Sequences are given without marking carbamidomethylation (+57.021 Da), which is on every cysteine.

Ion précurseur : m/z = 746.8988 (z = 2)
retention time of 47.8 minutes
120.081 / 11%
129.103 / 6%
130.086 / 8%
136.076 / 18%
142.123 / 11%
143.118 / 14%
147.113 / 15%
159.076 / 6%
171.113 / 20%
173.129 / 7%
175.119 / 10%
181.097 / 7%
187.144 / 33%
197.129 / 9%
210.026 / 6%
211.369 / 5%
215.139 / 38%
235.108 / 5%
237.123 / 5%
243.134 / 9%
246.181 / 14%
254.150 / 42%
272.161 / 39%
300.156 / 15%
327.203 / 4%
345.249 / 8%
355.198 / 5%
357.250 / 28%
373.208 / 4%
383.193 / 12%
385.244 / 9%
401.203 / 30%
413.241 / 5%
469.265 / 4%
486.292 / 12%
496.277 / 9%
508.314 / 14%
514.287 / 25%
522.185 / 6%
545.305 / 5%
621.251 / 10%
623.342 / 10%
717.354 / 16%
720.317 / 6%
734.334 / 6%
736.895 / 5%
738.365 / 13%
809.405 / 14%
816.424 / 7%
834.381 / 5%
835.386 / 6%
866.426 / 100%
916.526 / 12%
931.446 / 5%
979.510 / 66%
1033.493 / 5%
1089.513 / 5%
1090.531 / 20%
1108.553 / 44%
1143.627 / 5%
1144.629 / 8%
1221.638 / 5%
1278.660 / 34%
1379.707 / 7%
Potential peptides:
1. ITGLELGADDYVVK, near certain, 99%
Mods: none | Error: +0.7 ppm | Bond coverage: 13 of 13 | Source protein: Probable transcriptional regulator ycf27 (slr0947, P74314) | Location: 83-96 | Species: Synechocystis sp. | Precursor neutral mass: 1491.783 Da
Fragment matches: 129.103: y1-H2O, 130.086: y1-NH3, 136.076: imm Y, 143.118: internal GL-CO, 147.113: y1, 159.076: internal TG, 171.113: internal GL, 187.144: a2, 197.129: b2-H2O, 215.139: b2, 243.134: internal LE, 246.181: y2, 254.150: b3-H2O, 272.161: b3, 300.156: internal GLE, 345.249: y3, 357.250: a4, 385.244: b4, 401.203: internal TGLE, 413.241: internal GLEL, 486.292: a5, 496.277: b5-H2O, 508.314: y4, 514.287: b5, 623.342: y5, 738.365: y6, 809.405: y7, 866.426: y8, 979.510: y9, 1108.553: y10, 1221.638: y11, 1278.660: y12, 1379.707: y13

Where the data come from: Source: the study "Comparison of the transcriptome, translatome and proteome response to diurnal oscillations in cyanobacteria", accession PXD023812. Sample: Synechocystis sp. PCC 6803 substr. GT-I. Sample details: strain: PCC 6803 substrain GT-I; material: cells; medium: BG-11; setting: turbidostat photobioreactor, artificial day-night light regime, 7% CO2. The proteins underwent trypsin digestion. Run on Q Exactive HF, fragmented with HCD.